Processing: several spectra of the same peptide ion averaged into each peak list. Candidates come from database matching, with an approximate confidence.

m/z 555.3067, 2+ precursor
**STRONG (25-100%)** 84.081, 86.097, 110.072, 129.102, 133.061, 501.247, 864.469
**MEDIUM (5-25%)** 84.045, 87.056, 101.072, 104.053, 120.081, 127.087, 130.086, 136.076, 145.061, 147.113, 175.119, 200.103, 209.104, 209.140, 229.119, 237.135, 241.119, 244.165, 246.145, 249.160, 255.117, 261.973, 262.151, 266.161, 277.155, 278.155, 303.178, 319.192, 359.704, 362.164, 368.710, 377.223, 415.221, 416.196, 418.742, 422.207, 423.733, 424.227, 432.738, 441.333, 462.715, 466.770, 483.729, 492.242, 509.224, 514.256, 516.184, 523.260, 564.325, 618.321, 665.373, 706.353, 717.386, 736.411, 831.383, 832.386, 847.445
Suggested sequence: HKANLTAQIN (0.98)
Modifications: none | Formula: C47H80N16O15 | Calculated mass: 1108.5989 Da | Protein: Small ribosomal subunit protein bS20 (rpsT, P0A7U7) | Location: 75-84
Annotation: L/I immonium 86.10, H immonium 110.07, y(1) 133.06, b(8) 864.47, K-NH3 immonium 84.08, y(2) 246.15, Q immonium 101.07, b(8)++ 432.74, Q-NH3 immonium 84.05, b(7) 736.41, b(8)-NH3++ 424.23, b(8)-H2O++ 423.73, b(7)++ 368.71, b(5) 564.33, b(6) 665.37, b(7)-H2O++ 359.70, N immonium 87.06, y(2)-NH3 229.12, b(2) 266.16, b(8)-NH3 847.45

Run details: Species: Escherichia coli. Note that fragmentation was by HCD.